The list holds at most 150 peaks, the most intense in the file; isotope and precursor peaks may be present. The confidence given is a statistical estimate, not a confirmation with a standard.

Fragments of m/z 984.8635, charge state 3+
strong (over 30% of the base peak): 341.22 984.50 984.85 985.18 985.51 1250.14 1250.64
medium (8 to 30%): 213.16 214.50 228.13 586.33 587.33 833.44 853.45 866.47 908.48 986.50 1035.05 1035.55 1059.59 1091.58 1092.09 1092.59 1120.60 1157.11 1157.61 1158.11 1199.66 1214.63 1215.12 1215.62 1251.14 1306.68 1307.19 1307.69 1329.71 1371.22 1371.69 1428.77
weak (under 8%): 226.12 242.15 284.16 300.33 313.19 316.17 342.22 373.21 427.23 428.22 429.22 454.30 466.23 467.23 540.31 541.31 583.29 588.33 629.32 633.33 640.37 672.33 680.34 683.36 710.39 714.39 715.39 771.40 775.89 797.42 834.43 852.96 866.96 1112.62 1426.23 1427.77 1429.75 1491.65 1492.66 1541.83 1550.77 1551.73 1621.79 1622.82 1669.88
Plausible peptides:
1. LVQLADMLLNHNRNVTSVTSLTTQQR (prob. 0.90)
Modifications: none
Calculated monoisotopic mass: 2951.5611 Da
Precursor mass error: +2.6 ppm
Bonds covered: 12 of 25
Organism: Mus musculus
Residues the ladder does not order: L1-V2, L9-H11, N12-V15, S17-T19, S20-L21, T22-R26
Peak identities:
y22^2 M+1: 1250.64
y22^2: 1250.14
b3: 341.22
y23^2 M+1: 1307.19
y21^2 M+1: 1215.12
y22^2 M+2: 1251.14
y23^2: 1306.68
y23^2 M+2: 1307.69
y21^2: 1214.63
b16-NH3^2: 908.48
y18^2: 1035.05
y19^2: 1091.58
y21^2 M+2: 1215.62
y20^2 M+1: 1157.61
y20^2: 1157.11
y18^2 M+1: 1035.55
y19^2 M+1: 1092.09
y10: 1120.60
b2: 213.16
y7: 833.44
b15^2: 866.47
y20^2 M+2: 1158.11
internal-VQ: 228.13
y19^2 M+2: 1092.59
y15^2 M+1: 853.45
y15^2: 852.96
b3 M+1: 342.22
internal-QL: 242.15
b4: 454.30
b6: 640.37
internal-QLAD: 428.22
b7: 771.40
internal-QLA: 313.19
y5: 633.33
internal-QLAD M+1: 429.22

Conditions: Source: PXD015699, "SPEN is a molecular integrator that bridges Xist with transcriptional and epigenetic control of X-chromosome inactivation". The origin of the sample is Mus musculus. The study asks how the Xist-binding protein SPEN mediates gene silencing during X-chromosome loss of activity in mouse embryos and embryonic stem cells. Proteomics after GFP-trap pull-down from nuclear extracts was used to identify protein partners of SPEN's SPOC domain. Proteins were proteolysed with trypsin. MS/MS on Q Exactive HF-X, fragmentation by HCD.